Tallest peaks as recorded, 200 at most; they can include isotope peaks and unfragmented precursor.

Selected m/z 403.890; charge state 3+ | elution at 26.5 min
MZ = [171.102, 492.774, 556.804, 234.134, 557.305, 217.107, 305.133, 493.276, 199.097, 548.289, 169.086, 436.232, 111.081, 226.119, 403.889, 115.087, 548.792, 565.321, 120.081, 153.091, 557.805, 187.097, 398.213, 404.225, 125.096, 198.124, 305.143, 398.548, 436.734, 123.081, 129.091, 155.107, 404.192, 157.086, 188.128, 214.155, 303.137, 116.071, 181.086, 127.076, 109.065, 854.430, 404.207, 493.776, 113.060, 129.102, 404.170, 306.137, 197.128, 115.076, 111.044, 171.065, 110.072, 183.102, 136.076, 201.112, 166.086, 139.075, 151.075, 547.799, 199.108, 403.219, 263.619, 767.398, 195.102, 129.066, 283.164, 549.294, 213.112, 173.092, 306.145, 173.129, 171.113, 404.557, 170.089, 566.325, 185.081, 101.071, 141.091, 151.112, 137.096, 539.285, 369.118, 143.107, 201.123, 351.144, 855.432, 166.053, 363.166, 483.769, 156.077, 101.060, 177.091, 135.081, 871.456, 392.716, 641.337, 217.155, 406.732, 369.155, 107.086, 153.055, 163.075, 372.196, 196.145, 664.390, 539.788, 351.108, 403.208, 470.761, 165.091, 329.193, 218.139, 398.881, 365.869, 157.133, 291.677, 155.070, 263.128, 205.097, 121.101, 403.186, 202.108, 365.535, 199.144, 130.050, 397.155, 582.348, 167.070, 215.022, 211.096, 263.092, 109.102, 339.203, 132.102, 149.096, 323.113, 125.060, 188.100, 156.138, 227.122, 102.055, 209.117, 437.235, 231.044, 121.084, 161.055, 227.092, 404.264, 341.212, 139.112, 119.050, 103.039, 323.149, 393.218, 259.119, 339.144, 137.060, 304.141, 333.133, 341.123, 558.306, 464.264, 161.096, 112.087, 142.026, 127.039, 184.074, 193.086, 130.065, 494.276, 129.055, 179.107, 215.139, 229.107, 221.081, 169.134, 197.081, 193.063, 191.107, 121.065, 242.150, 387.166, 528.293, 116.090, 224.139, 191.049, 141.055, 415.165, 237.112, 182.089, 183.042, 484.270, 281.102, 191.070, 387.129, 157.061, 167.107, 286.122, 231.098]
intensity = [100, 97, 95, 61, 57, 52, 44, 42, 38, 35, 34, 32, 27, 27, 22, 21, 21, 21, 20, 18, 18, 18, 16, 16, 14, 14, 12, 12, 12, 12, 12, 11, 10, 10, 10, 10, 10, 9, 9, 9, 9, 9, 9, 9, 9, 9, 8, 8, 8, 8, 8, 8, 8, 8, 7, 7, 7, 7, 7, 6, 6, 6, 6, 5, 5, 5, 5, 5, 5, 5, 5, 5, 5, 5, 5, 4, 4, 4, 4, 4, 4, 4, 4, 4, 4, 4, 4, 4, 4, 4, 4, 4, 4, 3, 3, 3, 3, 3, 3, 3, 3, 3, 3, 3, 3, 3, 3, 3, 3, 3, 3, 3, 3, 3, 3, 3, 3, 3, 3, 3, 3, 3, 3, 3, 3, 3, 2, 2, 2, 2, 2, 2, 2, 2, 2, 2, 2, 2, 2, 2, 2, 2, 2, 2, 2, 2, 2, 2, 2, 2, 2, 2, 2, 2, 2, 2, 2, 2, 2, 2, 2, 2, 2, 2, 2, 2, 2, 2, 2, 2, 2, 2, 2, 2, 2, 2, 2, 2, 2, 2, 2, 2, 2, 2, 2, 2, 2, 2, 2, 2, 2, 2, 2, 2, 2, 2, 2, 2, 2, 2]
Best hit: PQISCVPRRPG (0.99)
Modified residues: none; Formula: C51H88N18O14S; Share of listed intensity explained: 38%; Cleavages seen: 8 of 10; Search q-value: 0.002; Organism: Mus musculus; Order not fixed by the main ion series: P7-R8, P10-G11
Ion assignments: 101.07 imm. Q | 112.09 imm. R-NH3 | 173.09 y_2 | 198.12 a_2 | 226.12 b_2 | 227.12 b_2 13C | 283.16 y_5-NH3++ | 291.68 y_5++ | 329.19 y_3 | 339.20 b_3 | 341.21 y_6++ | 392.72 y_7++ | 393.22 y_7++ 13C | 398.21 precursor-NH3+++ | 398.55 precursor-NH3+++ 13C | 398.88 precursor-NH3+++ 13C2 | 403.89 precursor+++ | 436.23 y_8++ | 436.73 y_8++ 13C | 437.24 y_8++ 13C2 | 483.77 y_9-H2O++ | 484.27 y_9-H2O++ 13C | 492.77 y_9++ | 493.28 y_9++ 13C | 493.78 y_9++ 13C2 | 494.28 y_9++ 13C3 | 547.80 y_10-H2O++ | 548.29 y_10-NH3++ | 548.79 y_10-NH3++ 13C | 549.29 y_10-NH3++ 13C2 | 556.80 y_10++ | 557.31 y_10++ 13C | 557.81 y_10++ 13C2 | 558.31 y_10++ 13C3 | 565.32 y_5-NH3 | 566.33 y_5-NH3 13C | 582.35 y_5 | 664.39 y_6-NH3 | 767.40 y_7-NH3 | 854.43 y_8-NH3 | 855.43 y_8-NH3 13C | 871.46 y_8

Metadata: Biological source: Mus musculus. Sample details: material: brain; strain: C57BL/KS; genotype: Lepr db/+; health: lean control; time: age 15 weeks. Protease digestion: not performed. Fragmentation | HCD.